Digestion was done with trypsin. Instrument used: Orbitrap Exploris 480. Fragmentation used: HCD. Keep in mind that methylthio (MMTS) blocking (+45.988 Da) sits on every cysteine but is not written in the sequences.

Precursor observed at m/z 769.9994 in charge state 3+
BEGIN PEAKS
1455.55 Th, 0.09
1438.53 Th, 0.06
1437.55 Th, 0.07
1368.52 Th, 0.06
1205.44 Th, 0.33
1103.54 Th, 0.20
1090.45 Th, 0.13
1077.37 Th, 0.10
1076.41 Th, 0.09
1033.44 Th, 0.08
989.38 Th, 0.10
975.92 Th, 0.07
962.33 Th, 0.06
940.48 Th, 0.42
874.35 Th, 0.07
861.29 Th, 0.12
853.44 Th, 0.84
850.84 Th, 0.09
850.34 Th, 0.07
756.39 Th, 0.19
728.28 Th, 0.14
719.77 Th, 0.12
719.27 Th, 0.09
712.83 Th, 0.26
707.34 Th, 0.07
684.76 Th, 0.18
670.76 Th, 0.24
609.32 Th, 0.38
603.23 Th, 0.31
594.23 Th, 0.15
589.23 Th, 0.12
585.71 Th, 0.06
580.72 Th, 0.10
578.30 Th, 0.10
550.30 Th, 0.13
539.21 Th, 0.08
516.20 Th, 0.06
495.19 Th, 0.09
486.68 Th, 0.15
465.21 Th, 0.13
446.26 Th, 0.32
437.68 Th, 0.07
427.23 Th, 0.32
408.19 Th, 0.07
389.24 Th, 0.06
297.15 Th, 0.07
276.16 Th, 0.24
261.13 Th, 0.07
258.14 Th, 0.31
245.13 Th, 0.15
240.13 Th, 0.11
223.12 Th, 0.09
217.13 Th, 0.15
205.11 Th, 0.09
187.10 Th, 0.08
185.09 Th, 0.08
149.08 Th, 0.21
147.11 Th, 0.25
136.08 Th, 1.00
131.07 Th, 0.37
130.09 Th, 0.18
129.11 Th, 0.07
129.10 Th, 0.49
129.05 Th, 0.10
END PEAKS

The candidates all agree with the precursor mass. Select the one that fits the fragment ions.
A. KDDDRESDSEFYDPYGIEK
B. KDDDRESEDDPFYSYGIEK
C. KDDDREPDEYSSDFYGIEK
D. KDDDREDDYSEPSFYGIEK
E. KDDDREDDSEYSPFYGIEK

The answer is E.

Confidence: 0.99
Marked peaks:
147.11  y_1
276.16  y_2
389.24  y_3
446.26  y_4
609.32  y_5
756.39  y_6
853.44  y_7
427.23  y_7^2
940.48  y_8
1103.54  y_9
1090.45  y_18^2
874.35  b_7
437.68  b_7^2
989.38  b_8
495.19  b_8^2
1076.41  b_9
1205.44  b_10
603.23  b_10^2
1368.52  b_11
684.76  b_11^2
1455.55  b_12
728.28  b_12^2
850.34  b_14^2
129.10  y_1-18
130.09  y_1-17
258.14  y_2-18
486.68  b_8-17^2
594.23  b_10-18^2
1437.55  b_12-18
1438.53  b_12-17
719.27  b_12-18^2
719.77  b_12-17^2
185.09  internal SP
217.13  internal PF-28
245.13  internal PF
408.19  internal PFY
465.21  internal PFYG
578.30  internal PFYGI
707.34  internal PFYGIE
136.08  Y immonium
850.84  b_14^2+i